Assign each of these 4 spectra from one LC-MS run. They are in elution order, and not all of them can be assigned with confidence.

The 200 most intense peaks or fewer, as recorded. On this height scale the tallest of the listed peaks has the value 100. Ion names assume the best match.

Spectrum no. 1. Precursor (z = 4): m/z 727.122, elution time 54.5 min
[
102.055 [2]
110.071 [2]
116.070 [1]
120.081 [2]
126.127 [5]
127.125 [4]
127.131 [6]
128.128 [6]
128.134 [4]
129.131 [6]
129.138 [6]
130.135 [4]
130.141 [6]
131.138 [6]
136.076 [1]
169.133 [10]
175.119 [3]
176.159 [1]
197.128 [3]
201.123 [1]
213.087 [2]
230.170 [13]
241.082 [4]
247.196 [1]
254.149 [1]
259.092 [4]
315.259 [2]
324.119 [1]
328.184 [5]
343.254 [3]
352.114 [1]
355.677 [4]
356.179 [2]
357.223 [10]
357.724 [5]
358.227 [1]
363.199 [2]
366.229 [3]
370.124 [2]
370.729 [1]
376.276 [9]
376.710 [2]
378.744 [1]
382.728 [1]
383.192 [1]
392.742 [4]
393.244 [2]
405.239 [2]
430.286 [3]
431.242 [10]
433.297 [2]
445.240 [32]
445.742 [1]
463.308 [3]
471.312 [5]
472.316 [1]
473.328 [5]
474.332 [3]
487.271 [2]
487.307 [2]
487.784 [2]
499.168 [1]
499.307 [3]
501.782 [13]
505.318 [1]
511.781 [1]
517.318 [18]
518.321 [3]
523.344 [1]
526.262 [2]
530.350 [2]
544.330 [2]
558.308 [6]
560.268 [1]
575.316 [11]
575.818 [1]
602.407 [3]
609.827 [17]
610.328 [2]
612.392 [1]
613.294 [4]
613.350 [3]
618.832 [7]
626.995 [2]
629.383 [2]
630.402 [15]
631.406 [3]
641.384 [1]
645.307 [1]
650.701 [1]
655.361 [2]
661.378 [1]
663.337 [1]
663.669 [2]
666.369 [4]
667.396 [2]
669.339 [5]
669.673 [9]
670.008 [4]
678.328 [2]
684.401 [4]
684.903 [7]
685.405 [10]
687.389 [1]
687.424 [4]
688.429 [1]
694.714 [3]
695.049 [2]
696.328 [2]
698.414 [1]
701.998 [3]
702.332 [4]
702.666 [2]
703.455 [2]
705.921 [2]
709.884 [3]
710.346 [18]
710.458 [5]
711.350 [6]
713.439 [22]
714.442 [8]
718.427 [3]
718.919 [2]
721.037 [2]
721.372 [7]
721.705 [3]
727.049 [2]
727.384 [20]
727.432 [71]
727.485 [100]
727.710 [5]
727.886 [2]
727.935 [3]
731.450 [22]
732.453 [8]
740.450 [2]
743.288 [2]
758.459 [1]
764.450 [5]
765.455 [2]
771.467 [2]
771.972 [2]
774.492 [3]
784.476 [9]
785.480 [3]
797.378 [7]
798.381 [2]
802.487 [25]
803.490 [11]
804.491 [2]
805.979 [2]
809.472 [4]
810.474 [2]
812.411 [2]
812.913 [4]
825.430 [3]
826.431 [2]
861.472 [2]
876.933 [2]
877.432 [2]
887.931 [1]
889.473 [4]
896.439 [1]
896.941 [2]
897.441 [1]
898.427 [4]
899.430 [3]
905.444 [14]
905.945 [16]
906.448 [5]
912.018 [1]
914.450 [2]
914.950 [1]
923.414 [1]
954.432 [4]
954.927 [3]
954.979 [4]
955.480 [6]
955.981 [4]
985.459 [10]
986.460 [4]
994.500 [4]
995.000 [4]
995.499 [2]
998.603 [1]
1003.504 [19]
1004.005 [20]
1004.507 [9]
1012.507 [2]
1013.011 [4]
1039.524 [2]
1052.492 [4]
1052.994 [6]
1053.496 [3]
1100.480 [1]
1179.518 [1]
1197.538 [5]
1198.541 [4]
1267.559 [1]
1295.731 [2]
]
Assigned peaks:
| m/z | ion |
|---|---|
| 802.487 | b6 |
| 713.439 | b5-H2O |
| 731.450 | b5 |
| 1004.005 | y17-H3PO4 2+ isotope |
| 1003.504 | y17-H3PO4 2+ |
| 517.318 | b3 |
| 710.346 | y6 |
| 905.945 | y15-H3PO4 2+ isotope |
| 630.402 | b4 |
| 905.444 | y15-H3PO4 2+ |
| 230.170 | whole tag |
| 803.490 | b6 isotope |
| 985.459 | y9 |
| 169.133 | PV-CO internal |
| 1004.507 | y17-H3PO4 2+ 2nd isotope |
| 784.476 | b6-H2O |
| 714.442 | b5-H2O isotope |
| 732.453 | b5 isotope |
| 797.378 | y7 |
| 129.131 | reporter ion |
| 127.131 | reporter ion |
| 131.138 | reporter ion |
| 711.350 | y6 isotope |
| 955.480 | y16-H3PO4 2+ isotope |
| 1052.994 | y17 2+ isotope |
| 129.138 | reporter ion |
| 128.128 | reporter ion |
| 130.141 | reporter ion |
| 906.448 | y15-H3PO4 2+ 2nd isotope |
| 1197.538 | y11 |
| 126.127 | reporter ion |
| 130.135 | reporter ion |
| 954.432 | y15 2+ |
| 954.979 | y16-H3PO4 2+ |
| 128.134 | reporter ion |
| 812.913 | y13-H3PO4 2+ isotope |
| 127.125 | reporter ion |
| 1052.492 | y17 2+ |
| 613.294 | y5 |
| 355.677 | y6 2+ |
| 1198.541 | y11 isotope |
| 702.332 | y17 3+ isotope |
| 898.427 | y8 |
| 986.460 | y9 isotope |
| 955.981 | y16-H3PO4 2+ 2nd isotope |
| 197.128 | PV internal |
| 631.406 | b4 isotope |
| 518.321 | b3 isotope |
| 774.492 | a6 |
| 175.119 | y1 |
| 430.286 | b2 |
| 701.998 | y17 3+ |
| 899.430 | y8 isotope |
| 343.254 | b1 |
| 954.927 | y15 2+ isotope |
| 602.407 | a4 |
| 785.480 | b6-H2O isotope |
| 499.307 | b3-H2O |
| 1053.496 | y17 2+ 2nd isotope |
| 102.055 | Imm-E |
| 798.381 | y7 isotope |
| 805.979 | b12-H3PO4 2+ |
| 812.411 | y13-H3PO4 2+ |
| 702.666 | y17 3+ 2nd isotope |
| 315.259 | a1 |
| 876.933 | y14-H3PO4 2+ |
| 487.307 | EK[TMT6plex] internal |
| 213.087 | PD internal |
| 526.262 | y4 |
| 544.330 | GEK[TMT6plex] internal |
| 356.179 | y6 2+ isotope |
| 740.450 | PVGEK[TMT6plex] internal |
| 771.467 | b11 2+ |
| 804.491 | b6 2nd isotope |
| 363.199 | y3 |
| 771.972 | b11 2+ isotope |
| 877.432 | y14-H3PO4 2+ isotope |
| 703.455 | a5 |
| 383.192 | PVGE internal |
| 254.149 | PVG internal |
| 612.392 | b4-H2O |
| 136.076 | Imm-Y |
| 201.123 | SL internal |
| 912.018 | b14-H3PO4 2+ |
| 1100.480 | y10 |
| 998.603 | b8 |
| 1179.518 | y11-H2O |
Match: [TMT6plex]-LSSLTAPVGEK[TMT6plex]S[Phospho]PDSTSPSYSTR (near certain)
Species: Mus musculus

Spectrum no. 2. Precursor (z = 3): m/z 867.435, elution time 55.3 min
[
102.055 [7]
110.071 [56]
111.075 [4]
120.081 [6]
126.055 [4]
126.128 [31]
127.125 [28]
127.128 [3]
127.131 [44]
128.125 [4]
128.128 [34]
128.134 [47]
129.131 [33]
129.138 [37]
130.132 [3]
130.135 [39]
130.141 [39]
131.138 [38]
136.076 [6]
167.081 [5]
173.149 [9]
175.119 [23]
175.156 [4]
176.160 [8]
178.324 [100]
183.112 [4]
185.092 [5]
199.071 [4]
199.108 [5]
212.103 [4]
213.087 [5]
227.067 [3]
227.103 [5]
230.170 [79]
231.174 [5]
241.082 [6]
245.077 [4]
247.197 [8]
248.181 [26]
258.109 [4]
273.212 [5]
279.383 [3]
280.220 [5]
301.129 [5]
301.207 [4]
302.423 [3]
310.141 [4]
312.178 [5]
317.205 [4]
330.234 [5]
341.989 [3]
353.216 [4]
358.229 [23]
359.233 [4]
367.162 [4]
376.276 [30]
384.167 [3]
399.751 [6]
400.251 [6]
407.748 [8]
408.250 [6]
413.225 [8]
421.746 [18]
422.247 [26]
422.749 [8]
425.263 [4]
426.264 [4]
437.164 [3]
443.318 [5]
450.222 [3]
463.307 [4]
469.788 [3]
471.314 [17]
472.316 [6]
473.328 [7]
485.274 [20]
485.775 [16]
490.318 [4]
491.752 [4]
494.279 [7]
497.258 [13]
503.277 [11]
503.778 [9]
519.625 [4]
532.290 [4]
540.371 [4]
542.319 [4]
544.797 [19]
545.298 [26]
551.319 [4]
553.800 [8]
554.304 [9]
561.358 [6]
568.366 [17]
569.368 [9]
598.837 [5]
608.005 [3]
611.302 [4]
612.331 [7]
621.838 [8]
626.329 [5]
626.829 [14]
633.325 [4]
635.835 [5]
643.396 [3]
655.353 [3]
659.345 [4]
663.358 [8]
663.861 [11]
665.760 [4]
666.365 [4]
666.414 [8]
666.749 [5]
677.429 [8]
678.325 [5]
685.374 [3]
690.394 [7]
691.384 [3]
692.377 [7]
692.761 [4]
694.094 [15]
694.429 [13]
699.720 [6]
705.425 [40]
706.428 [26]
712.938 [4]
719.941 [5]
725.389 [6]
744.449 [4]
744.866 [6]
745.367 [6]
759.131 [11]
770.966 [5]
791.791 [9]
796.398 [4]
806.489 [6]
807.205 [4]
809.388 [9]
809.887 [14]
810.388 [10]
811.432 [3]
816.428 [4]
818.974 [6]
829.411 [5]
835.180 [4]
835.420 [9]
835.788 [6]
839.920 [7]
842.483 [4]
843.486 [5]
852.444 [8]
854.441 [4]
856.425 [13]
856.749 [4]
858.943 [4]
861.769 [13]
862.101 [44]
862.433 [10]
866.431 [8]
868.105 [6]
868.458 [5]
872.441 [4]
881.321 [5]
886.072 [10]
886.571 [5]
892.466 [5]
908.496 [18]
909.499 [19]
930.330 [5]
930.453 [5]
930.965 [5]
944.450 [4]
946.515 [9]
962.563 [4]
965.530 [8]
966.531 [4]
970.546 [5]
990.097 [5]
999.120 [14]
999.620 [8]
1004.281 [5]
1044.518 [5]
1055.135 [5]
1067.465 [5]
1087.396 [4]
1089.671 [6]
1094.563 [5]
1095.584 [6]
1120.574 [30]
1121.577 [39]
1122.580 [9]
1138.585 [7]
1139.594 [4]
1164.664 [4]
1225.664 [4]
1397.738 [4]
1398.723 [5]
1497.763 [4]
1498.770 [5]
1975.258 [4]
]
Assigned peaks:
| m/z | ion |
|---|---|
| 230.170 | whole tag |
| 110.071 | Imm-H |
| 128.134 | reporter ion |
| 127.131 | reporter ion |
| 705.425 | b4 |
| 130.135 | reporter ion |
| 1121.577 | y10-H2O isotope |
| 130.141 | reporter ion |
| 131.138 | reporter ion |
| 129.138 | reporter ion |
| 128.128 | reporter ion |
| 129.131 | reporter ion |
| 126.128 | reporter ion |
| 1120.574 | y10-H2O |
| 127.125 | reporter ion |
| 706.428 | b4 isotope |
| 358.229 | b1 |
| 175.119 | y1 |
| 909.499 | y8-H2O isotope |
| 544.797 | b7-H2O 2+ |
| 421.746 | b5 2+ |
| 908.496 | y8-H2O |
| 568.366 | b3 |
| 503.277 | b6 2+ |
| 554.304 | b7 2+ isotope |
| 503.778 | b6 2+ isotope |
| 1122.580 | y10-H2O 2nd isotope |
| 569.368 | b3 isotope |
| 677.429 | a4 |
| 553.800 | b7 2+ |
| 413.225 | y3 |
| 1138.585 | y10 |
| 102.055 | Imm-E |
| 136.076 | Imm-Y |
| 330.234 | a1 |
| 231.174 | whole tag isotope |
| 353.216 | b4 2+ |
| 359.233 | b1 isotope |
| 111.075 | Imm-H isotope |
| 842.483 | b5 |
| 540.371 | a3 |
| 1139.594 | y10 isotope |
| 128.125 | reporter ion |
| 655.353 | y5 |
| 130.132 | reporter ion |
| 127.128 | reporter ion |
Match: [TMT6plex]-QPLHHYTY[Phospho]LPDALSLEHTR (toss-up); [TMT6plex]-QPLHHYTYLPDALS[Phospho]LEHTR (toss-up)
The doubt is over which residue is modified.
Species: Mus musculus

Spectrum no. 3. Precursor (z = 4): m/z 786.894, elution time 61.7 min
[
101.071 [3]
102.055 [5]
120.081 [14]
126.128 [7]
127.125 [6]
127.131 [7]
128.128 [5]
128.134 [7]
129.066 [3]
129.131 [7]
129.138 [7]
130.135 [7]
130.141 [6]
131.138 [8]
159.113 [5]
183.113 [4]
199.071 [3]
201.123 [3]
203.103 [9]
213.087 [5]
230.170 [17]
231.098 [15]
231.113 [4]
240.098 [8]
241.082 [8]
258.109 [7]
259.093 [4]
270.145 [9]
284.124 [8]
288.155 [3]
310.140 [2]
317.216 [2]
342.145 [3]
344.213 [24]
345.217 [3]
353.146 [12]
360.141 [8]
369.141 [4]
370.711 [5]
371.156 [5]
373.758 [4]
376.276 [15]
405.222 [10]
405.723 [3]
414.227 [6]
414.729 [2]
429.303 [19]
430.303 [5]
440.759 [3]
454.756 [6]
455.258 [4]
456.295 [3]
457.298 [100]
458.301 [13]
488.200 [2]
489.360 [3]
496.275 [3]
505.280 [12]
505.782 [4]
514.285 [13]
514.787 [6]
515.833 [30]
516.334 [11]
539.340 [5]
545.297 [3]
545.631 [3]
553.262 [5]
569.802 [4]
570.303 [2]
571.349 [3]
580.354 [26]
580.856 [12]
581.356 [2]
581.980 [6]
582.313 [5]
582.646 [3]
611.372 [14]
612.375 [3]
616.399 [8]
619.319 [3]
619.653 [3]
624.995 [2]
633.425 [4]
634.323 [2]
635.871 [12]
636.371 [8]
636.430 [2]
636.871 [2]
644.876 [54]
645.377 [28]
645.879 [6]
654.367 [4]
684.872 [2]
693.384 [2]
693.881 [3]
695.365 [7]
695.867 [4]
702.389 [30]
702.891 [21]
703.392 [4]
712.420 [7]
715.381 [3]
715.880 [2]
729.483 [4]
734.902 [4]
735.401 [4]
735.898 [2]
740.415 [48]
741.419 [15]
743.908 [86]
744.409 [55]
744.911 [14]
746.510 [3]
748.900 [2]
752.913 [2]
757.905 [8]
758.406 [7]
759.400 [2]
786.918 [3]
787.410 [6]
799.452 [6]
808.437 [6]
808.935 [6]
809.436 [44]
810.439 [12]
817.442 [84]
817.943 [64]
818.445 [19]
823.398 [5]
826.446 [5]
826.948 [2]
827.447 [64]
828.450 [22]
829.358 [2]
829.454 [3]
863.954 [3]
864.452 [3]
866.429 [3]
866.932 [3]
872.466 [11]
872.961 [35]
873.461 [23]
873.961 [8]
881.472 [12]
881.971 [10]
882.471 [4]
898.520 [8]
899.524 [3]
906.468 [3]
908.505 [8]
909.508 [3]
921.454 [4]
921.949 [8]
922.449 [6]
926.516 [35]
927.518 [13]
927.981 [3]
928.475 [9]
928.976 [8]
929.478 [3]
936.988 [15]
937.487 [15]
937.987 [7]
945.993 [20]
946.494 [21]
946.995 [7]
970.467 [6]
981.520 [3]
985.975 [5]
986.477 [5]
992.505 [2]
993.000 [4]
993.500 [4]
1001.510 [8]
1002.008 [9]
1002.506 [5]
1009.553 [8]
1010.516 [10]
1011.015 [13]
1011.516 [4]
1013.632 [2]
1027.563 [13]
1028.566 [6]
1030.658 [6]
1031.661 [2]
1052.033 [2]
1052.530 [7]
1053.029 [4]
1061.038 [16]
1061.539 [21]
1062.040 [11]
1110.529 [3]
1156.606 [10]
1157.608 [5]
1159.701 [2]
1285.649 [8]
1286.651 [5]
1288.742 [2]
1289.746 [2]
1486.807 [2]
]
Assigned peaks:
| m/z | ion |
|---|---|
| 457.298 | b2 |
| 743.908 | y11-H3PO4 2+ |
| 817.442 | y12-H3PO4 2+ |
| 827.447 | b6 |
| 817.943 | y12-H3PO4 2+ isotope |
| 744.409 | y11-H3PO4 2+ isotope |
| 644.876 | y9 2+ |
| 740.415 | b5 |
| 809.436 | b6-H2O |
| 926.516 | b7 |
| 702.389 | y10 2+ |
| 515.833 | y7 2+ |
| 645.377 | y9 2+ isotope |
| 580.354 | y8 2+ |
| 344.213 | b1 |
| 828.450 | b6 isotope |
| 946.494 | y14-H3PO4 2+ isotope |
| 702.891 | y10 2+ isotope |
| 1061.539 | y16-H3PO4 2+ isotope |
| 945.993 | y14-H3PO4 2+ |
| 429.303 | a2 |
| 818.445 | y12-H3PO4 2+ 2nd isotope |
| 230.170 | whole tag |
| 1061.038 | y16-H3PO4 2+ |
| 376.276 | y1 |
| 231.098 | TE internal |
| 741.419 | b5 isotope |
| 120.081 | Imm-F |
| 611.372 | b4 |
| 744.911 | y11-H3PO4 2+ 2nd isotope |
| 1011.015 | y15-H3PO4 2+ isotope |
| 458.301 | b2 isotope |
| 1027.563 | b8 |
| 927.518 | b7 isotope |
| 810.439 | b6-H2O isotope |
| 580.856 | y8 2+ isotope |
| 881.472 | y13-H3PO4 2+ |
| 635.871 | y9-H2O 2+ |
| 516.334 | y7 2+ isotope |
| 1062.040 | y16-H3PO4 2+ 2nd isotope |
| 1010.516 | y15-H3PO4 2+ |
| 881.971 | y13-H3PO4 2+ isotope |
| 1156.606 | b9 |
| 270.145 | SVT-H2O internal |
| 203.103 | TE-CO internal |
| 898.520 | a7 |
| 921.949 | y13-NH3 2+ |
| 908.505 | b7-H2O |
| 1009.553 | b8-H2O |
| 284.124 | PGE internal |
| 616.399 | y3-NH3 |
| 636.371 | y9-H2O 2+ isotope |
| 240.098 | EQ-H2O internal |
| 360.141 | TEE internal |
| 1285.649 | b10 |
| 241.082 | EE-H2O internal |
| 131.138 | reporter ion |
| 129.138 | reporter ion |
| 946.995 | y14-H3PO4 2+ 2nd isotope |
| 128.134 | reporter ion |
| 126.128 | reporter ion |
| 129.131 | reporter ion |
| 712.420 | a5 |
| 130.135 | reporter ion |
| 127.131 | reporter ion |
| 258.109 | EQ internal |
| 130.141 | reporter ion |
| 645.879 | y9 2+ 2nd isotope |
| 127.125 | reporter ion |
| 1028.566 | b8 isotope |
| 1030.658 | y7 |
| 799.452 | a6 |
| 922.449 | y13-NH3 2+ isotope |
| 128.128 | reporter ion |
| 985.975 | y14-H2O 2+ |
| 102.055 | Imm-E |
| 213.087 | TE-H2O internal |
| 1157.608 | b9 isotope |
| 371.156 | PGES internal |
| 1286.651 | b10 isotope |
| 430.303 | a2 isotope |
| 986.477 | y14-H2O 2+ isotope |
| 729.483 | y4-NH3 |
| 259.093 | EE internal |
| 921.454 | y13-H2O 2+ |
| 882.471 | y13-H3PO4 2+ 2nd isotope |
| 633.425 | y3 |
| 703.392 | y10 2+ 2nd isotope |
| 1011.516 | y15-H3PO4 2+ 2nd isotope |
| 183.113 | VT-H2O internal |
| 373.758 | y4 2+ |
| 899.524 | a7 isotope |
| 866.429 | y12 2+ |
| 571.349 | y8-H2O 2+ |
| 909.508 | b7-H2O isotope |
| 345.217 | b1 isotope |
| 693.881 | y10-NH3 2+ |
| 829.454 | b6 2nd isotope |
| 288.155 | SVT internal |
| 866.932 | y12 2+ isotope |
| 746.510 | y4 |
| 101.071 | Imm-Q |
| 201.123 | VT internal |
| 612.375 | b4 isotope |
| 317.216 | y3 2+ |
| 581.356 | y8 2+ 2nd isotope |
| 1288.742 | y9 |
| 636.871 | y9-H2O 2+ 2nd isotope |
| 1013.632 | y7-NH3 |
| 488.200 | TEEQ internal |
| 693.384 | y10-H2O 2+ |
| 1159.701 | y8 |
| 1031.661 | y7 isotope |
| 1486.807 | y11-H3PO4 |
| 1289.746 | y9 isotope |
Match: [TMT6plex]-NIPGESVTEEQFT[Phospho]DEEGNLITRK[TMT6plex] (near certain)
Species: Mus musculus

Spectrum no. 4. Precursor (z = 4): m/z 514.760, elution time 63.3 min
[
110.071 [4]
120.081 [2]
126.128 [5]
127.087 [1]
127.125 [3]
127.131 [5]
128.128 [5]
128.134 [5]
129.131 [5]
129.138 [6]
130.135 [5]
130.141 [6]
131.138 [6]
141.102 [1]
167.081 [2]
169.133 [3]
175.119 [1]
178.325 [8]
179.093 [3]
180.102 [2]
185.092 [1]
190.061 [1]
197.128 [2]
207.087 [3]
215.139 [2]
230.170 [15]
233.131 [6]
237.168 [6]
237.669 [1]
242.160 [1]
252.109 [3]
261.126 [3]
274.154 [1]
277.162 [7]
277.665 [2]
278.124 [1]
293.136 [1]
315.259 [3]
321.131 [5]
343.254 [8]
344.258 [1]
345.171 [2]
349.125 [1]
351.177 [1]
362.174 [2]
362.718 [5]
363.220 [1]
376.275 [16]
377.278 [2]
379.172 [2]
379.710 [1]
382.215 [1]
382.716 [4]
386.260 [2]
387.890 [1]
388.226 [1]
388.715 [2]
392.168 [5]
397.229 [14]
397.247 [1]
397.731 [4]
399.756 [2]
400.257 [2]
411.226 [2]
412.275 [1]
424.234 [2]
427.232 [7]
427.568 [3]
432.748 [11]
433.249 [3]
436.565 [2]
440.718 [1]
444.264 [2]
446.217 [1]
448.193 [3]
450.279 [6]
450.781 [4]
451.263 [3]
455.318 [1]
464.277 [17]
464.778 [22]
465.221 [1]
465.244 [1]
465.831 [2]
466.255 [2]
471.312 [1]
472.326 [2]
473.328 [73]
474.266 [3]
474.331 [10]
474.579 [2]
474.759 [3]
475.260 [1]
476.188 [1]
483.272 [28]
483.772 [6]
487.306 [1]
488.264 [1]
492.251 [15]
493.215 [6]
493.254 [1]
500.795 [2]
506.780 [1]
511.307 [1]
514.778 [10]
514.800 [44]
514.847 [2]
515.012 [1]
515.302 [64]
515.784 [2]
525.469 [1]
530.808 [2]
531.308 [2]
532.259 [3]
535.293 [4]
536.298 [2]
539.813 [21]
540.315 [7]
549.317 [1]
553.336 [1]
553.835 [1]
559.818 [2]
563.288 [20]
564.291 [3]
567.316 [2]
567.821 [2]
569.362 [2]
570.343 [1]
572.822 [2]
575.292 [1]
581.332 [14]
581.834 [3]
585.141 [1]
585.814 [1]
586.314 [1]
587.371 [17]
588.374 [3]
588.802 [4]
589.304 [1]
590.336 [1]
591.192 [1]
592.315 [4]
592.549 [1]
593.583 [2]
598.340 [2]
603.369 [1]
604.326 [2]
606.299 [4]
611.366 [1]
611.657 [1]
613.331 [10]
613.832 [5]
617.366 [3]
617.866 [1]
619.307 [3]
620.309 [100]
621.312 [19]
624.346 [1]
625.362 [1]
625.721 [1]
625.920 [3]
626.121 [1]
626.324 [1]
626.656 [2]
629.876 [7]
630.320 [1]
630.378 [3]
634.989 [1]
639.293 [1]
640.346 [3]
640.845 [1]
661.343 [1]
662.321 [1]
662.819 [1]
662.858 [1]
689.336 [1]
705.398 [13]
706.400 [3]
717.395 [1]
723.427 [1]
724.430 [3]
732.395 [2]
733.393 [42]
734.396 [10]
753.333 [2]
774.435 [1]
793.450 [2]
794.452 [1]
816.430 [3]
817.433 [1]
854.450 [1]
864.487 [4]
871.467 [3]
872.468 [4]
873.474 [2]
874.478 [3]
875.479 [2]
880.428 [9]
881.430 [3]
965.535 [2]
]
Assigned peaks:
| m/z | ion |
|---|---|
| 620.309 | b4 |
| 473.328 | y2 |
| 733.393 | b5 |
| 483.272 | y7-H3PO4 2+ |
| 539.813 | y8-H3PO4 2+ |
| 563.288 | b3 |
| 621.312 | b4 isotope |
| 587.371 | y3 |
| 376.275 | y1 |
| 492.251 | b2 |
| 230.170 | whole tag |
| 397.229 | y5-H3PO4 2+ |
| 705.398 | a5 |
| 432.748 | y6-H3PO4 2+ |
| 613.331 | y9-H3PO4 2+ |
| 474.331 | y2 isotope |
| 734.396 | b5 isotope |
| 880.428 | b6 |
| 343.254 | b1 |
| 540.315 | y8-H3PO4 2+ isotope |
| 233.131 | IM[Oxidation]-CO internal |
| 130.141 | reporter ion |
| 237.168 | y2 2+ |
| 129.138 | reporter ion |
| 483.772 | y7-H3PO4 2+ isotope |
| 131.138 | reporter ion |
| 130.135 | reporter ion |
| 127.131 | reporter ion |
| 126.128 | reporter ion |
| 128.134 | reporter ion |
| 613.832 | y9-H3PO4 2+ isotope |
| 362.718 | y4 2+ |
| 129.131 | reporter ion |
| 128.128 | reporter ion |
| 110.071 | Imm-H |
| 592.315 | a4 |
| 535.293 | a3 |
| 864.487 | y6-H3PO4 |
| 588.802 | y8 2+ |
| 397.731 | y5-H3PO4 2+ isotope |
| 127.125 | reporter ion |
| 261.126 | IM[Oxidation] internal |
| 816.430 | b6-CH4SO |
| 315.259 | a1 |
| 532.259 | y7 2+ |
| 588.374 | y3 isotope |
| 724.430 | y4 |
| 881.430 | b6 isotope |
| 564.291 | b3 isotope |
| 252.109 | HN internal |
| 706.400 | a5 isotope |
| 433.249 | y6-H3PO4 2+ isotope |
| 793.450 | y5-H3PO4 |
| 965.535 | y7-H3PO4 |
| 197.128 | IT-H2O internal |
| 215.139 | IT internal |
| 362.174 | M[Oxidation]IT internal |
| 536.298 | a3 isotope |
| 569.362 | y3-H2O |
| 377.278 | y1 isotope |
| 662.321 | y9 2+ |
| 570.343 | y3-NH3 |
| 630.320 | y9-CH4SO 2+ |
| 817.433 | b6-CH4SO isotope |
| 475.260 | IM[Oxidation]IT internal |
| 493.254 | b2 isotope |
| 794.452 | y5-H3PO4 isotope |
| 363.220 | y4 2+ isotope |
| 662.819 | y9 2+ isotope |
| 446.217 | y5 2+ |
| 237.669 | y2 2+ isotope |
| 455.318 | y2-H2O |
| 344.258 | b1 isotope |
| 589.304 | y8 2+ isotope |
Match: [TMT6plex]-LC[Methylthio]AGIM[Oxidation]ITAS[Phospho]HNPK[TMT6plex] (near certain)
Species: Mus musculus

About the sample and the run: Species sampled: Mus musculus. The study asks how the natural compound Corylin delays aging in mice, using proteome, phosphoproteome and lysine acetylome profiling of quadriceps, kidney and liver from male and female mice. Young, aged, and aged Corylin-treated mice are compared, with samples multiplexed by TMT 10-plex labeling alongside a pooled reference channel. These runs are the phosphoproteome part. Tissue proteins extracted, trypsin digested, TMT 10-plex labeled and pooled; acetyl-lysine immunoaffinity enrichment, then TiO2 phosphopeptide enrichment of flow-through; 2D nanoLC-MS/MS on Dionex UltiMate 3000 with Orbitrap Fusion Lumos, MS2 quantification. Recorded for this sample: strain: C57BL/6J; material: quadriceps muscle; extract: TiO2 phosphopeptide enrichment (acetyl-lysine flow-through); sex: male; mixed groups: young, aged, aged + Corylin, pooled reference. Protease: trypsin. Tandem mass spectra were obtained on Orbitrap Fusion Lumos.